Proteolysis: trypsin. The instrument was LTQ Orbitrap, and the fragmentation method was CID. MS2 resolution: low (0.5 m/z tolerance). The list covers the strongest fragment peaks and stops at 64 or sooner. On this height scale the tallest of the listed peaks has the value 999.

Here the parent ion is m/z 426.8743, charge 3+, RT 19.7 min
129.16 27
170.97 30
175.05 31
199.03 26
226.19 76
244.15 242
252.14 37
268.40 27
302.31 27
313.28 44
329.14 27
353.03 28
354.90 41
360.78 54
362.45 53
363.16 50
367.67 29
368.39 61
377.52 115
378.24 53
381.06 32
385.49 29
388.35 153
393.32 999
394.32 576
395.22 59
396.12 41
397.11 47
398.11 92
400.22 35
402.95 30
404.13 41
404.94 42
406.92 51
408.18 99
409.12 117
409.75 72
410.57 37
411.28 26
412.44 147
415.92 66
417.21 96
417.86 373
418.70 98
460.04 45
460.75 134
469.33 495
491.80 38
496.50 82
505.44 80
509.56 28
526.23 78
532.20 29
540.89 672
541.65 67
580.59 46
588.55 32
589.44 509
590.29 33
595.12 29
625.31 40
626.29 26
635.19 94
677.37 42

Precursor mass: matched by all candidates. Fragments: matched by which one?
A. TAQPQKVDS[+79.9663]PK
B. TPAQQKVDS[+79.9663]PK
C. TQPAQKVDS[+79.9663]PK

TPAQQKVDS[+79.9663]PK, option B.

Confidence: very strong
Interpreted peaks:
b2+ 199.03
y2+ 244.15
b7++ or y6++ 377.52
y10+++ 393.32
b4+ 398.11
y3+ 411.28
b9-H3PO4++ 469.33
y8-H2O++ 496.50
y9++ 540.89
y10++ 589.44
y5+ 625.31